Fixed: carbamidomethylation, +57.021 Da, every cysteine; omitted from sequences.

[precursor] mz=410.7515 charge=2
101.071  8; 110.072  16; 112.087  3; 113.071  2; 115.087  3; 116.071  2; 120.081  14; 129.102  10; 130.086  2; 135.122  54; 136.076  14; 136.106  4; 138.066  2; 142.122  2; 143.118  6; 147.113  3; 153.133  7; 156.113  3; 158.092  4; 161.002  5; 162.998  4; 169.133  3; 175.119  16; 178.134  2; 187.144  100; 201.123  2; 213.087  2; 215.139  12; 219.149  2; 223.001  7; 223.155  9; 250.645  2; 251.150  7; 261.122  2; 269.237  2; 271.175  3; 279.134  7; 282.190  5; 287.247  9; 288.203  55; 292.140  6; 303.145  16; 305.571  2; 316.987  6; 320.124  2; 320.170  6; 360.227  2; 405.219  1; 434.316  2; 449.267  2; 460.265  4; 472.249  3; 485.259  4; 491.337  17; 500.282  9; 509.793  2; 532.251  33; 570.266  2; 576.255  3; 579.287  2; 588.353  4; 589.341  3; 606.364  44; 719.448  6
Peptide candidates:
1) TLDGFK(+6.02)K(+6.02)	99%
PTMs: a heavy SILAC label on K6 and a heavy SILAC label on K7
Calculated monoisotopic mass: 819.4893 Da
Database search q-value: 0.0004
Protein's organism: Mus musculus
Precursor neutral mass: 819.488 Da
Order not fixed by the main ion series: none
Fragment assignments: 120.081 imm F, 135.122 y1-H2O, 136.106 y1-NH3, 153.133 y1, 187.144 a2, 215.139 b2, 269.237 y2-H2O, 287.247 y2, 320.124 internal-DGF, 360.227 y6^2+, 434.316 y3, 491.337 y4, 588.353 y5-H2O, 589.341 y5-NH3, 606.364 y5, 719.448 y6

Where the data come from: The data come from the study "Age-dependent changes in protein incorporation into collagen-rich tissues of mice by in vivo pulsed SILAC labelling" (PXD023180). The sample is from Mus musculus. Conditions of this sample: treatment: pulsed SILAC heavy lysine diet. Protein cleavage by trypsin. Fragmented using HCD.